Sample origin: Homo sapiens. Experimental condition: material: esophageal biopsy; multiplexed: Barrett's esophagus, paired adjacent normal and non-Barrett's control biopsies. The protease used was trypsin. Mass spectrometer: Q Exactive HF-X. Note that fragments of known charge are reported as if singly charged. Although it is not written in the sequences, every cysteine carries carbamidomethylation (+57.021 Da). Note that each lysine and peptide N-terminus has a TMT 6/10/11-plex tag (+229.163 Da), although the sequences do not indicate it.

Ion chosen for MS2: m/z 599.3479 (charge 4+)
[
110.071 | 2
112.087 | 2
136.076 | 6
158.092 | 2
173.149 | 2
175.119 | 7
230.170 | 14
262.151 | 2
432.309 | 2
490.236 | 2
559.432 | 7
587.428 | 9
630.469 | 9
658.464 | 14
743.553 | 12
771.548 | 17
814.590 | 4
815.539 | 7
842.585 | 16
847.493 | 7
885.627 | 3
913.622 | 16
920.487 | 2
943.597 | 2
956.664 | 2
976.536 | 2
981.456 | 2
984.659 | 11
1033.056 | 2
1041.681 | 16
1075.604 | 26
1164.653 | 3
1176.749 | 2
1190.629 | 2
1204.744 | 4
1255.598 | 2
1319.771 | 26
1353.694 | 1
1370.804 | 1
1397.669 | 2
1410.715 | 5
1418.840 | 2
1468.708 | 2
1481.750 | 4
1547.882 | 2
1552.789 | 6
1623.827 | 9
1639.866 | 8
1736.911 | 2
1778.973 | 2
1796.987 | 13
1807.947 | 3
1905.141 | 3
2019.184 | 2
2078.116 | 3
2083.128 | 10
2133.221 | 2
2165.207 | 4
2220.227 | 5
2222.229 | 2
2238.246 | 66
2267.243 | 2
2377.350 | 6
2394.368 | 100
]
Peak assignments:
- y1, 175.119
- y2, 262.151
- y4, 490.236
- y5, 847.493
- y6, 976.536
- y7, 1075.604
- y8, 1190.629
- y9, 1353.694
- y10, 1410.715
- y11, 1481.750
- y12, 1552.789
- y13, 1623.827
- y14, 1736.911
- y15, 1807.947
- b1, 587.428
- b2, 658.464
- b3, 771.548
- b4, 842.585
- b5, 913.622
- b6, 984.659
- b7, 1041.681
- b8, 1204.744
- b9, 1319.771
- b10, 1418.840
- b11, 1547.882
- b12, 1905.141
- b13, 2019.184
- b14, 2133.221
- y1-NH3, 158.092
- a1, 559.432
- a2, 630.469
- a3, 743.553
- a4, 814.590
- a5, 885.627
- a6, 956.664
- a8, 1176.749
- prec, 2394.368
- imm R-NH3, 112.087
- imm Y, 136.076
- tag ion, 230.170
Candidate sequences:
1) KALAAAGYDVEKNNSR, probability 99%
Elemental formula: C96[13C]12H179N26[15N]3O31
Theoretical neutral mass: 2393.3635 Da
Matched intensity: 71%
Bonds covered: 15 of 15
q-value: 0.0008
Precursor neutral mass: 2393.362 Da